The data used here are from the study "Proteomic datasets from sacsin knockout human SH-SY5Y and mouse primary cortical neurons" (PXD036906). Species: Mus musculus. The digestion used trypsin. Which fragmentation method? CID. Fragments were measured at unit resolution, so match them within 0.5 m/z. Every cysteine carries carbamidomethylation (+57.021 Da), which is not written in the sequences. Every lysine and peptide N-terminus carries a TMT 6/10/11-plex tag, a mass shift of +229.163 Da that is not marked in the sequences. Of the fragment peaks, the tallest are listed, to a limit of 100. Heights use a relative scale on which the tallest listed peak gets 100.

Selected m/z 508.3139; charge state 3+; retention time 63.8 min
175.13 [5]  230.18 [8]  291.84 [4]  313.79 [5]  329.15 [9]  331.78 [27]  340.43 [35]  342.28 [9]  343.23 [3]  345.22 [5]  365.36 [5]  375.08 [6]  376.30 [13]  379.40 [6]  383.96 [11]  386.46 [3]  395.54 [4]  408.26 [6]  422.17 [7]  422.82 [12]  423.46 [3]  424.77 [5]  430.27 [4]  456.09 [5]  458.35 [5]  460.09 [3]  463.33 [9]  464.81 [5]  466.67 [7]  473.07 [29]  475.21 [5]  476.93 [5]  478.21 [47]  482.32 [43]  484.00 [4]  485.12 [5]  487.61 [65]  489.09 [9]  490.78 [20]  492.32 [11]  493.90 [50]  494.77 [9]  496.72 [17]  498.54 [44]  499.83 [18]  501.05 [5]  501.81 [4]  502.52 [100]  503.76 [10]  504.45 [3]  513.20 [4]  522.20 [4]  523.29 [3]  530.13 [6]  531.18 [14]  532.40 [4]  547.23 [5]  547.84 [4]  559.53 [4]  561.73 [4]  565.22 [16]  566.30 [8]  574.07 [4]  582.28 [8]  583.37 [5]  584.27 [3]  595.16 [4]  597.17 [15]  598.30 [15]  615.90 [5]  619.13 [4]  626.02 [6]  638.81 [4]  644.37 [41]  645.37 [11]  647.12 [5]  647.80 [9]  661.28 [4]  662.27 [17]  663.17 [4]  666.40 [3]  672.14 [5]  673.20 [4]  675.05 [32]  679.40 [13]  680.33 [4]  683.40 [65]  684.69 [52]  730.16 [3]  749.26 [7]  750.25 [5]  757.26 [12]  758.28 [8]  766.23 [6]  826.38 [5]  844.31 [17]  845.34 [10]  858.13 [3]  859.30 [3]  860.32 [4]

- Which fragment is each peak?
  175.13	y1 +R
329.15	y3 +PG
485.12	y4 +R
582.28	y5 +P
679.40	y6 +P
340.43	y6^2
766.23	y7 +S
383.96	y7^2
496.72	y9^2 +LL
597.17	y11^2 +VT
430.27	b2 +TV
531.18	b3 +T
644.37	b4 +L
757.26	b5 +L
844.31	b6 +S
422.82	b6^2
598.30	b9^2 +PPR
675.05	b11^2 +PG
565.22	y5-NH3
662.27	y6-NH3
331.78	y9^3 or y6-NH3^2
502.52	parent-H2O^3
566.30	y5-NH3 M+1
645.37	b4 M+1
663.17	y6-NH3 M+1
680.33	y6 M+1
758.28	b5 M+1
845.34	b6 M+1

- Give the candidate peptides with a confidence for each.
  TVTLLSPPRPGR
Confidence in the match: 99%

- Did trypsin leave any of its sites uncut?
  None were missed.

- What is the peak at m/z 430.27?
  m/z 430.27 is identified as b2, representing the first 2 residues (TV), charge 1+.

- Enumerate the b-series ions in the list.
  b2, b3, b4, b5, b6, b9 and b11.